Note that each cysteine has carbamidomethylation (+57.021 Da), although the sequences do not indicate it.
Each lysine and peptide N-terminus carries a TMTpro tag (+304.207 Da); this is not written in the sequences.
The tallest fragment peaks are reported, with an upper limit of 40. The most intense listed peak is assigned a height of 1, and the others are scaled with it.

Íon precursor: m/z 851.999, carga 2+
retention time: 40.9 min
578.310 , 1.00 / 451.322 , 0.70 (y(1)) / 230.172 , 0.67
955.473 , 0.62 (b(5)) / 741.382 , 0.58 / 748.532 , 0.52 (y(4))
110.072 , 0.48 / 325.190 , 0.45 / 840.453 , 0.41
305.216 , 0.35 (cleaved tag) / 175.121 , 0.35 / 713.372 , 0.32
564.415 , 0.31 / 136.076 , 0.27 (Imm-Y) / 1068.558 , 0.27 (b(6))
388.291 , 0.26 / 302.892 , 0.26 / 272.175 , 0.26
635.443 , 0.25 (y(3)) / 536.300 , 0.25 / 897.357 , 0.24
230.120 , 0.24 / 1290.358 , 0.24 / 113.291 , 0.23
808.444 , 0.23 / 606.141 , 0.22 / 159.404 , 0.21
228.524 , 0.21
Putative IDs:
1. TQYEEIALK, 98%
Mods: only the fixed ones
Molecular formula: C65[13C]14H129N13[15N]4O23
Calculated monoisotopic mass: 1701.9798 Da
Matched intensity: 29%
Observed mass: 1701.983 Da

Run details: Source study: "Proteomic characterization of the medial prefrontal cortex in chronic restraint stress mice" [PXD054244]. Organism of origin: Mus musculus. Sample details: material: medial prefrontal cortex. enzyme=trypsin. Acquisition was done on Orbitrap Fusion Lumos.